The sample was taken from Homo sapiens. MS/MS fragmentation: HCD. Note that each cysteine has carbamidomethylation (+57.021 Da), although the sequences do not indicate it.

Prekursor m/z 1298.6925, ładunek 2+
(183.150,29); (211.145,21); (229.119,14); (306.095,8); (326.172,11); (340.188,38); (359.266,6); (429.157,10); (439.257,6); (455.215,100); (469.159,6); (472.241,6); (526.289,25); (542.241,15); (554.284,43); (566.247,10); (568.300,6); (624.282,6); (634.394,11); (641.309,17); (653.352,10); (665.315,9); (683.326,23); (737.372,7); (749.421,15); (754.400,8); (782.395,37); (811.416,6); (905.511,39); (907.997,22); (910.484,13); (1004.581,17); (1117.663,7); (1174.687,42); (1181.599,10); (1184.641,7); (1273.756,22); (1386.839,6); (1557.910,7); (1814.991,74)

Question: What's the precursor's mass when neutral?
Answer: 2595.370 Da, from (m/z − 1.00728) × 2.

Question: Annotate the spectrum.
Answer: 183.150 PI-28 internal; 211.145 PI internal; 229.119 b(2); 326.172 b(3); 340.188 EPI internal; 359.266 y(3); 429.157 PCGN internal; 439.257 b(4); 455.215 PIED internal; 542.241 PCGNI internal; 554.284 PIEDV internal; 568.300 b(5); 634.394 y(5); 641.309 PCGNIV internal; 665.315 b(6)-18; 683.326 b(6); 749.421 y(6); 754.400 a(7); 782.395 b(7); 905.511 y(8); 907.997 y(17)^2; 1004.581 y(9); 1117.663 y(10); 1174.687 y(11); 1184.641 y(22)^2; 1273.756 y(12); 1386.839 y(13); 1557.910 y(15); 1814.991 y(17)

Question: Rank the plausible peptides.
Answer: VEPIEDVPCGNIVGLVGVDQFLVK [high, 99%]

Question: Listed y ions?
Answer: y3, y5, y6, y8, y9, y10, y11, y12, y13, y15, y17 and y22.

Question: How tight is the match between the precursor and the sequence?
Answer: Taking 1298.6882 as the calculated m/z, the error equals +3.3 ppm.